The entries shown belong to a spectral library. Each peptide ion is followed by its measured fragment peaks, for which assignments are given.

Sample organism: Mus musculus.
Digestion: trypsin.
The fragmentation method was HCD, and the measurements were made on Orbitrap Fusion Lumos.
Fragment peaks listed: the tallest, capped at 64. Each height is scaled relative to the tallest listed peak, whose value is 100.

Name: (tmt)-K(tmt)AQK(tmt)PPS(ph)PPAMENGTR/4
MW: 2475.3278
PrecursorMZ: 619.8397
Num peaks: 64
110.071 6
167.081 5
175.119 12 y1
178.222 32
230.170 44 intact tag
248.181 19
264.134 9
280.220 9
315.739 4
372.600 8
376.276 11
379.768 6
381.932 24 b4+++
393.766 9 b3++
414.283 16 b5+++
421.268 10
437.302 10
447.231 15 y4
460.981 12
466.287 7
466.313 4
469.306 8
469.641 100
473.328 9
475.645 18
486.732 8 y9++
492.660 35
493.833 4
494.835 4
501.992 17
543.361 6
548.691 4
557.359 5 internal AQK(tmt)
558.022 9
558.397 7
572.395 17 b4++
576.274 4 y5
587.334 14
593.336 13
595.345 36 precursor-H3PO4++++
595.596 26 precursor-H3PO4++++ 13C
599.848 21
600.099 27
625.395 7
625.895 13
626.899 14
703.959 12 b7-H3PO4++
707.315 13 y6
712.964 6
740.747 6
741.417 14
747.087 5
748.090 10
778.351 12 y7
792.925 5
803.550 6
875.404 36 y8
919.464 5
954.449 4 y9-H2O
955.434 6 y9-NH3
972.456 66 y9
1041.478 6 y10-H3PO4
1138.529 9 y11-H3PO4
1235.582 9 y12-H3PO4
Estimated confidence: 99%

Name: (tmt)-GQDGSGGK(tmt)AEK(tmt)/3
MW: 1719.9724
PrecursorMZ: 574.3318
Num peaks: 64
173.150 5
176.160 5
178.222 25
186.153 4
188.160 6
230.170 58 intact tag
248.181 5
287.192 7 b1
376.276 16 y1
415.250 7 b2
430.476 5
430.677 6
430.878 17
431.078 8
467.310 3 y4++
495.821 3 y5++
500.697 16
500.840 19
500.983 10
501.126 6
505.319 7 y2
524.332 5 y6++
530.278 43 b3
559.323 5
564.330 4
567.848 4 y7++
568.328 9 precursor-H2O+++
576.356 12 y3
584.310 6
594.840 4
596.359 59 y8++
608.839 5 b9++
646.336 4 a5
653.873 9 y9++
673.359 12 b10++
674.331 5 b5
682.365 15
702.869 4
717.901 4 y10++
746.413 27
767.419 3
772.926 3
773.419 13
774.924 12
781.931 46
782.430 100
788.374 3 b7
805.400 3
1033.583 6
1034.583 14
1036.591 7
1037.592 9
1059.541 4
1188.585 5
1333.691 4
1334.689 5
1337.698 4
1388.699 6
1393.718 6
1404.728 16
1406.724 35
1408.727 15
1410.747 25
1412.741 23
Estimated confidence: 99%